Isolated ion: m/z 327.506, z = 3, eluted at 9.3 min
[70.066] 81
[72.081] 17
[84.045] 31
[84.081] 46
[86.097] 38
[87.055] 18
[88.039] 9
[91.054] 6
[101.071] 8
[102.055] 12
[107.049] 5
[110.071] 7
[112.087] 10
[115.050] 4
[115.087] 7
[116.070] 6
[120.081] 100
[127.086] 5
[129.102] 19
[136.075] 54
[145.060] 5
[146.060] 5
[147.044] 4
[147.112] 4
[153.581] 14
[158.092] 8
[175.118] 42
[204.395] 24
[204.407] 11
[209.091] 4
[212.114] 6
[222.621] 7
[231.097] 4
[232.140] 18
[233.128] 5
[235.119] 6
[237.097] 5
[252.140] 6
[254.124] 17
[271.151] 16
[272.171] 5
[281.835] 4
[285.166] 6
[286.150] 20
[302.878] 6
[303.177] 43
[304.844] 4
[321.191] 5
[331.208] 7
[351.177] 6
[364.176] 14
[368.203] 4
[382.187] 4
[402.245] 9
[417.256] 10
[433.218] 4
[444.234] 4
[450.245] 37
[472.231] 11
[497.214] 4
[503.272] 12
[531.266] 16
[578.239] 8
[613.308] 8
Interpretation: NRPYFQR [99%]
Modifications: none | Elemental formula: C44H65N15O11 | From protein: Y-box-binding protein 2 (Ybx2, Q9Z2C8) | Order taken from the database: N1-R2
Assignments:
[70.066] 81 Imm-P
[72.081] 17 ?
[84.045] 31 Imm-Q-NH3
[84.081] 46 ?
[86.097] 38 ?
[87.055] 18 a1
[88.039] 9 ?
[91.054] 6 ?
[101.071] 8 Imm-Q
[102.055] 12 ?
[107.049] 5 ?
[110.071] 7 ?
[112.087] 10 Imm-R-NH3
[115.050] 4 ?
[115.087] 7 ?
[116.070] 6 ?
[120.081] 100 Imm-F
[127.086] 5 ?
[129.102] 19 ?
[136.075] 54 Imm-Y
[145.060] 5 ?
[146.060] 5 ?
[147.044] 4 ?
[147.112] 4 ?
[153.581] 14 ?
[158.092] 8 y1-NH3
[175.118] 42 y1
[204.395] 24 ?
[204.407] 11 ?
[209.091] 4 ?
[212.114] 6 ?
[222.621] 7 ?
[231.097] 4 ?
[232.140] 18 ?
[233.128] 5 ?
[235.119] 6 ?
[237.097] 5 ?
[252.140] 6 ?
[254.124] 17 b2-NH3
[271.151] 16 b2
[272.171] 5 ?
[281.835] 4 ?
[285.166] 6 y2-H2O
[286.150] 20 y2-NH3
[302.878] 6 ?
[303.177] 43 y2
[304.844] 4 ?
[321.191] 5 ?
[331.208] 7 ?
[351.177] 6 b3-NH3
[364.176] 14 ?
[368.203] 4 b3
[382.187] 4 ?
[402.245] 9 ?
[417.256] 10 ?
[433.218] 4 y3-NH3
[444.234] 4 ?
[450.245] 37 y3
[472.231] 11 ?
[497.214] 4 ?
[503.272] 12 a4
[531.266] 16 b4
[578.239] 8 ?
[613.308] 8 y4

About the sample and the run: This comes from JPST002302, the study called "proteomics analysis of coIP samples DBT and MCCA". The material is from Mus musculus. Sample details: genotype: wild type; treatment: IgG control pull-down. The protein sample was treated with trypsin for digestion. Instrument used: Q Exactive. Fragmentation used: HCD.